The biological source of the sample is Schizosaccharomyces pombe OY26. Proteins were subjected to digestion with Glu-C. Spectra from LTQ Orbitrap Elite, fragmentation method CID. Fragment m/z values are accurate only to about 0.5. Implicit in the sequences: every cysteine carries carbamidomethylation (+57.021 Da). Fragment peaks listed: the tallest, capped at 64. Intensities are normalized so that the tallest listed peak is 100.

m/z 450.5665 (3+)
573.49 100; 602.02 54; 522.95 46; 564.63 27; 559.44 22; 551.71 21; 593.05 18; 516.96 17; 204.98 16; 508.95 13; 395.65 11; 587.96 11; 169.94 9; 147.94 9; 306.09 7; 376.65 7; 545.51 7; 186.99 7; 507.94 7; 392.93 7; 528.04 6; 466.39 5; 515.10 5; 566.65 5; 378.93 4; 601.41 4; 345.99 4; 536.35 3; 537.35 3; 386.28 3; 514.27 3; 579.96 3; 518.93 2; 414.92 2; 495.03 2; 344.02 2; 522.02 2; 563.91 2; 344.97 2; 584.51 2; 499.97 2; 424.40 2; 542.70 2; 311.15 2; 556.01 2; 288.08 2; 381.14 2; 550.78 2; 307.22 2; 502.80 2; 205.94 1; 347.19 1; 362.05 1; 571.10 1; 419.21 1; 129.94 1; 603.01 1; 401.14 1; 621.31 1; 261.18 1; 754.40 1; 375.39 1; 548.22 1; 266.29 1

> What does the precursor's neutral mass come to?
The neutral mass is 1348.678 Da, from (m/z − 1.00728) × 3.

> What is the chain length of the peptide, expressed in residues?
11 residues in total.

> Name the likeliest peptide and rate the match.
HQKNIYFITGE, probability 99%

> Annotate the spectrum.
573.49 is b(9)++; 602.02 is b(10)++; 522.95 is b(8)++; 564.63 is b(9)-H2O++ or b(9)-NH3++; 593.05 is b(10)-H2O++ or b(10)-NH3++; 204.98 is y(2); 147.94 is y(1); 306.09 is y(3); 186.99 is y(2)-H2O; 466.39 is b(7)++; 621.31 is b(5)

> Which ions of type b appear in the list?
b5, b7, b8, b9 and b10.

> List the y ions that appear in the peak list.
y1, y2 and y3.